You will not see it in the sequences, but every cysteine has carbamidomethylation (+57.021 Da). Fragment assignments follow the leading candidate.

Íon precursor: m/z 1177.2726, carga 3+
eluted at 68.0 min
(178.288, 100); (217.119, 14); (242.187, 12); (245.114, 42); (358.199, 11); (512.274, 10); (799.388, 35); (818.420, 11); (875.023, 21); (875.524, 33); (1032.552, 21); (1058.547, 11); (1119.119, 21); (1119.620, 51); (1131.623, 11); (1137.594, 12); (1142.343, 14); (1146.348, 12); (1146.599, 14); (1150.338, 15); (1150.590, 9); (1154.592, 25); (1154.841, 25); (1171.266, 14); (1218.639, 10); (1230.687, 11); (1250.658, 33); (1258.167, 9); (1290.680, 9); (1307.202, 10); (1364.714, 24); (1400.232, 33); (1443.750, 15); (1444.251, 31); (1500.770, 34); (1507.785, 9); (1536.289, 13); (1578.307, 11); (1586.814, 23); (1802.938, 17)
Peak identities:
a2 217.119
b2 245.114
b3 358.199
b5-18 512.274
y7 818.420
y9 1032.552
y10 1131.623
parent-18^3 1171.266
y11 1230.687
y22^2 1250.658
y23^2 1307.202
y24^2 1364.714
y25^2 1400.232
y26^2 1443.750
y26^2 13C 1444.251
y27^2 1500.770
y28^2 1536.289
y29-17^2 1578.307
y29^2 1586.814
y16 1802.938
Peptide: TE[Methyl]ITANSADINLEDLITQEDVVVTLSHQGYVK (tentative, 40%)
Neutral mass: 3528.796 Da

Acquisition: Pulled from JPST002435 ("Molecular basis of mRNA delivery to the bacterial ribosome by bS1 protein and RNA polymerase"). Organism of origin: Escherichia coli. The study examines how the 30S ribosomal subunit is recruited to mRNAs by ribosomal protein bS1 and RNA polymerase, combining cryo-EM, single-molecule fluorescence and whole-cell cross-linking mass spectrometry. These runs are peptide size-exclusion fractions of one cross-linked E. coli sample enriched by RNA polymerase (RpoB) pull-down, each injected once or twice. Recorded for this sample: fraction: peptide SEC fraction 5. The peptides come from proteins digested with trypsin. Instrument used: Orbitrap Fusion Lumos. Fragmentation used: HCD.